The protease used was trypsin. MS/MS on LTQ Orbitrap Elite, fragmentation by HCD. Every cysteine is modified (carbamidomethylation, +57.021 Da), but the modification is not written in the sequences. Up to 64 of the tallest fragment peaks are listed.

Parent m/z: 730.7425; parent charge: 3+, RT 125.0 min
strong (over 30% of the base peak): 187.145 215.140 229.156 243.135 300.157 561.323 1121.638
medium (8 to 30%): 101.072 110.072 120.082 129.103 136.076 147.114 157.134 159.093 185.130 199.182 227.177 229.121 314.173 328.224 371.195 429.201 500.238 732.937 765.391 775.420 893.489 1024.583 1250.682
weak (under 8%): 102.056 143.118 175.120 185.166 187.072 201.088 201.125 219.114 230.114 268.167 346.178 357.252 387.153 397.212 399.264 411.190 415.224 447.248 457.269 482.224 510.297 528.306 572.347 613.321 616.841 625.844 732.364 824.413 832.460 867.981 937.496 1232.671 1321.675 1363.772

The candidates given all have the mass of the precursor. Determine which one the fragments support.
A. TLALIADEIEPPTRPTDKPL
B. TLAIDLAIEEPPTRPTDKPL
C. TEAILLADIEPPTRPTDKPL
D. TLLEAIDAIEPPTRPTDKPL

Which one? D, TLLEAIDAIEPPTRPTDKPL. Ion matches (b and y): 10 for A, 9 for B, 11 for C and 13 for D.

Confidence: 99%
Fragment matches: y2 at 229.156; y3 at 357.252; y9 at 1024.583; y10 at 1121.638; y10(2+) at 561.323; y11 at 1250.682; y11(2+) at 625.844; y12 at 1363.772; y14(2+) at 775.420; b2 at 215.140; b3 at 328.224; b4 at 457.269; b5 at 528.306; y11-H2O at 1232.671; y11-H2O(2+) at 616.841; b5-H2O at 510.297; a2 at 187.145; int AI-CO at 157.134; int AI at 185.130; int DA at 187.072; int LL-CO at 199.182; int EA at 201.088; int ID-CO at 201.125; int LL at 227.177; int ID at 229.121; int LE at 243.135; int AID at 300.157; int LEA at 314.173; int AIDA at 371.195; int EAID at 429.201; E immonium at 102.056